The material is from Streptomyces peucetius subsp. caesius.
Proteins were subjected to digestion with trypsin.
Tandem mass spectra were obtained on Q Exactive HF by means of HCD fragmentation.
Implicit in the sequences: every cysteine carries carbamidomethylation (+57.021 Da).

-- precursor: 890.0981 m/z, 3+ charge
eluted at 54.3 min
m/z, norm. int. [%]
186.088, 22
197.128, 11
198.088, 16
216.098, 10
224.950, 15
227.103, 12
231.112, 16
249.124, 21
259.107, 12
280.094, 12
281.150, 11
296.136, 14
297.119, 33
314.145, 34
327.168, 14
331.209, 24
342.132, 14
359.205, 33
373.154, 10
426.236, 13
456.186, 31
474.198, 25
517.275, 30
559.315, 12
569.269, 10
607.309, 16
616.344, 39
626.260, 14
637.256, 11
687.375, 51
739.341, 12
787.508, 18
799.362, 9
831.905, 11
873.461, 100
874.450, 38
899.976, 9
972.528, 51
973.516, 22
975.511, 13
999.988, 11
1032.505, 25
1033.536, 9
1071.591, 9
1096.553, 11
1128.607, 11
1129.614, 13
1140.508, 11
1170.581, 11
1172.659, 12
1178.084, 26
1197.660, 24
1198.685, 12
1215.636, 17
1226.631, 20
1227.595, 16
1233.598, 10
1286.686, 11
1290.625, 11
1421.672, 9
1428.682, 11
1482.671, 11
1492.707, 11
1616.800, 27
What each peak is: b2 = 186.09; internal ASG-H2O = 198.09; internal ASG = 216.10; internal PE = 227.10; b3-H2O = 296.14; b3-NH3 = 297.12; b3 = 314.15; y3 = 331.21; internal PED = 342.13; y5 = 517.28; y6 = 616.34; internal PEDFH = 626.26; b6-H2O = 637.26; y7 = 687.38; internal PEDFHI = 739.34; b16++ = 799.36; y8 = 873.46; y9 = 972.53; y10 = 1071.59; y11 = 1128.61; y11 isotope = 1129.61; y23++ = 1178.08; y12-H2O = 1197.66; y12 = 1215.64; y24-NH3++ = 1233.60; y13 = 1286.69; y17 = 1616.80
Peptide matches: {"QGQPEDFHIGGSEASGVVWAVGEGVR": "almost certain"}
Mods: none | Precursor error: +1.8 ppm | Share of listed intensity explained: 53% | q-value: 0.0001